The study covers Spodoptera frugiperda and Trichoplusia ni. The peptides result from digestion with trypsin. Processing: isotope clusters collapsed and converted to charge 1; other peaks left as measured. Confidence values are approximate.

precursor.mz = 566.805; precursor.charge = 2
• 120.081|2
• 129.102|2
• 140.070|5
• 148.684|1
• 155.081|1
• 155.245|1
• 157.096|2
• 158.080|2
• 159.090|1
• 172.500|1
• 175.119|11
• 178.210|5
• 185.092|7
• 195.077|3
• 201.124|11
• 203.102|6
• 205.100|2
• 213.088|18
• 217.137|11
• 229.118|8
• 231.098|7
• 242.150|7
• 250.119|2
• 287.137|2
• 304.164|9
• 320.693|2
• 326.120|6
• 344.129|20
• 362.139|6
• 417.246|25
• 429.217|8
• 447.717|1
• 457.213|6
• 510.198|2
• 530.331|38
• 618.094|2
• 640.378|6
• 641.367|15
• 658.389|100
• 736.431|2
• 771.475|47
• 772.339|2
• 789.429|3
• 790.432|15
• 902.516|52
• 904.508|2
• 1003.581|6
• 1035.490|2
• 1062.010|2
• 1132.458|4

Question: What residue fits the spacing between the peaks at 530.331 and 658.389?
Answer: gap=128.058; residue=glutamine (Q); residue mass=128.059

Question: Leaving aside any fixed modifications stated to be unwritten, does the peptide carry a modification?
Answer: The answer is no.

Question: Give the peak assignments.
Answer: 175.119 y1 +R, 304.164 y2 +E, 417.246 y3 +L, 530.331 y4 +I, 658.389 y5 +Q, 771.475 y6 +I, 902.516 y7 +M, 231.098 b2 +ET, 362.139 b3 +M, 287.137 y2-NH3, 640.378 y5-H2O, 641.367 y5-NH3, 320.693 y5-H2O++, 213.088 b2-H2O, 344.129 b3-H2O, 457.213 b4-H2O, 203.102 a2, 242.150 int IQ

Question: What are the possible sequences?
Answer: ETMIQILER 99%

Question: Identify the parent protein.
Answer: protein-tyrosine-phosphatase (LOC113500185, A0A7E5W867, Trichoplusia ni), residues 876 to 884.

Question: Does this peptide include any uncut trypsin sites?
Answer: There are none.